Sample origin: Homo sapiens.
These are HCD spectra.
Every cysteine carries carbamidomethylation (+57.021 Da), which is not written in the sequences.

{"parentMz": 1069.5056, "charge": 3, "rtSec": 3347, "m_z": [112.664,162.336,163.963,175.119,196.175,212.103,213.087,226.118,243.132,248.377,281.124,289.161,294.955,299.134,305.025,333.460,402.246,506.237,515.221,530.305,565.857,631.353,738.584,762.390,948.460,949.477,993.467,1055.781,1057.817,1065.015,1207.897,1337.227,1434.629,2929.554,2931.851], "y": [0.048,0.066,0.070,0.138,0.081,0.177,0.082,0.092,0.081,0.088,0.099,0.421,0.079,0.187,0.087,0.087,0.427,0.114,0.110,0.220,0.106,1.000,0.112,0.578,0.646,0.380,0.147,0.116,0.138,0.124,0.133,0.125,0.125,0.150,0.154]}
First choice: FSPNSPQFNVSGPGLLEEDNQWMTQINR selected as M+1, high
Molecular formula: C140H209N39O46S; Theoretical neutral mass: 3204.4935 Da; Matched intensity: 63%; Taxon: Homo sapiens; Precursor neutral mass: 3205.495 Da (M+1 peak)
Fragment annotation: {"175.119": "y1", "212.103": "internal PN", "226.118": "internal PQ", "243.132": "internal LE", "281.124": "internal SPN-H2O", "289.161": "y2", "299.134": "internal SPN", "402.246": "y3", "515.221": "b5-H2O", "530.305": "y4", "631.353": "y5", "762.390": "y6", "948.460": "y7", "1434.629": "y11"}